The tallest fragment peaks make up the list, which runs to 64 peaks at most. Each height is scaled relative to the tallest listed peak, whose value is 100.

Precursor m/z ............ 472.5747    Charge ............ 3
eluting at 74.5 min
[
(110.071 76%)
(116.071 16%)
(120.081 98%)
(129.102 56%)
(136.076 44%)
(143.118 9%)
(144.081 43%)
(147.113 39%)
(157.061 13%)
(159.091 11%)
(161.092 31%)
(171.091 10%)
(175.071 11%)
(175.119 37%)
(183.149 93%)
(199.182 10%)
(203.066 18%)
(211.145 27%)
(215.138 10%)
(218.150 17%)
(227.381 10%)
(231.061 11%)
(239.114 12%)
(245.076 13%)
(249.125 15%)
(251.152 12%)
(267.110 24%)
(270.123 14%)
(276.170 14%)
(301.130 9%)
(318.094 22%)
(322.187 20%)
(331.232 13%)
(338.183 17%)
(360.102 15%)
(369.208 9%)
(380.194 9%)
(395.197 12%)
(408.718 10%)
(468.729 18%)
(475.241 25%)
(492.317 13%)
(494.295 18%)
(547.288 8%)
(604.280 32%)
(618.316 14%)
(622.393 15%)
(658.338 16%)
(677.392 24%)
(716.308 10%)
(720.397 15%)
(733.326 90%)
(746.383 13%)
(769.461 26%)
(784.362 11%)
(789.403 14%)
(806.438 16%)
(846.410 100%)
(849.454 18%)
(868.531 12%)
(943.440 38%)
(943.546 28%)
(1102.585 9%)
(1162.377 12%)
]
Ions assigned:
Imm-F 120.08
y1-H2O 129.10
Imm-Y 136.08
y1 147.11
a2 161.09
y6 769.46
int(SDD) 318.09
y4 494.30
y2 218.15
y5 622.39
int(DDE) 360.10
y3 331.23
y7 868.53
ID: TSDDEVFKYLAK
Est. probability: 99%
Other possibilities: none
PTMs: none
Chemical formula: C64H98N14O22
Precursor mass error: +3.0 ppm
Matched intensity: 27%
Cleavages seen: 7 of 11
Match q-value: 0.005
From protein: Carboxypeptidase D (CPD, O75976)
Taxon: Homo sapiens
Precursor neutral mass: 1414.702 Da

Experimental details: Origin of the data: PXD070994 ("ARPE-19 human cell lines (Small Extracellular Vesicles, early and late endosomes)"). The sample was sourced from Homo sapiens. Enzyme: trypsin. Instrument for these spectra: Q Exactive HF.